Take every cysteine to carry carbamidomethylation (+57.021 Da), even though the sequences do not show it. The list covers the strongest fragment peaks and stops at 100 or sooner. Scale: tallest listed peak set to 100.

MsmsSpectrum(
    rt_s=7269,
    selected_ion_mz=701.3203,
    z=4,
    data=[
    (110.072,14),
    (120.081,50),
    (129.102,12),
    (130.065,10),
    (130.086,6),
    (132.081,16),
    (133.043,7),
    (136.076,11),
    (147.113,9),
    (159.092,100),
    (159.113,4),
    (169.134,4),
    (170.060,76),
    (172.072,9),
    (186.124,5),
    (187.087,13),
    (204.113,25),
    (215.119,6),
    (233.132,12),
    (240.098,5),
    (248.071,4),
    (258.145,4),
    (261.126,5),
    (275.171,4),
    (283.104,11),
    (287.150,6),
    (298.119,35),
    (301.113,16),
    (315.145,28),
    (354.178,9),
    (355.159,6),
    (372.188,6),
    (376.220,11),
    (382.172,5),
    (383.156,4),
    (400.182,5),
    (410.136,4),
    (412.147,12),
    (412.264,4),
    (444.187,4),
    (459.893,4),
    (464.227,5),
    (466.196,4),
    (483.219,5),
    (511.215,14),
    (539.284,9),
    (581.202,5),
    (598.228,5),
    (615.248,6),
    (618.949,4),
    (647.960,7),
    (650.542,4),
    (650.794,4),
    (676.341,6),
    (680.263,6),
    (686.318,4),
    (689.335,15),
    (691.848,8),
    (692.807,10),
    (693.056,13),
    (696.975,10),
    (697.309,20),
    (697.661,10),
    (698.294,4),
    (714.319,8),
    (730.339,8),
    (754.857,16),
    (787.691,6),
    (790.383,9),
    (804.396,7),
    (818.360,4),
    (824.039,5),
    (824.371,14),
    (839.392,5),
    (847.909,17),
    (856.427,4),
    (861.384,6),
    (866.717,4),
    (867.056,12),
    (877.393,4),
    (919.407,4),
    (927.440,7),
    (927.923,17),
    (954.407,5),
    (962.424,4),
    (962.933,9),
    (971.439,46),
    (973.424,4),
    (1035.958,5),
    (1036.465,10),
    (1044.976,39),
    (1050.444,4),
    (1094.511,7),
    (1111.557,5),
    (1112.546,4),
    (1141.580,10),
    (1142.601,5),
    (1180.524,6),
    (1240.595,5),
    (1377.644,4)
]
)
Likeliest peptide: WQEGNVFSCSVMHEALHNHYTQK (confidence 75%); or WQQ(deam)GNVFSCSVMHEALHNHYTQK (confidence 10%); or something unlisted (confidence 15%)
Peaks accounted for under the best match: 110.072 = imm(H) | 120.081 = imm(F) | 129.102 = y_1-18 | 130.086 = y_1-17 | 133.043 = imm(C(cam)) | 136.076 = imm(Y) | 147.113 = y_1 | 159.092 = imm(W) | 172.072 = internal-GN | 248.071 = internal-SC | 258.145 = y_2-17 | 275.171 = y_2 | 283.104 = internal-EGN-18 | 287.150 = a_2 | 298.119 = b_2-17 | 301.113 = internal-EGN | 315.145 = b_2 | 376.220 = y_3 | 400.182 = internal-EGNV | 444.187 = b_3 | 459.893 = y_11(3+) | 464.227 = y_7(2+) | 539.284 = y_4 | 598.228 = b_5-17 | 615.248 = b_5 | 618.949 = y_15(3+) | 647.960 = y_16(3+) | 676.341 = y_5 | 689.335 = y_11(2+) | 696.975 = y_17(3+) | 697.309 = y_17(3+)+i | 714.319 = b_6 | 754.857 = y_12(2+) | 790.383 = y_6 | 804.396 = y_13(2+) | 839.392 = y_14-17(2+) | 847.909 = y_14(2+) | 861.384 = b_7 | 919.407 = y_15-17(2+) | 927.440 = y_7 | 927.923 = y_15(2+) | 962.424 = y_16-18(2+) | 962.933 = y_16-17(2+) | 971.439 = y_16(2+) | 1035.958 = y_17-18(2+) | 1036.465 = y_17-17(2+) | 1044.976 = y_17(2+) | 1094.511 = y_18(2+) | 1111.557 = y_9 | 1240.595 = y_10 | 1377.644 = y_11

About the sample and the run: The specimen is from Homo sapiens. The sample: material: formalin-fixed paraffin-embedded tumor tissue; clinical group: diffuse large B-cell lymphoma; mixed: patient tumor and super-SILAC cell line standard; extract: tryptic peptides, strong anion exchange fractionation. Cleavage enzyme: trypsin. Fragmentation technique: HCD.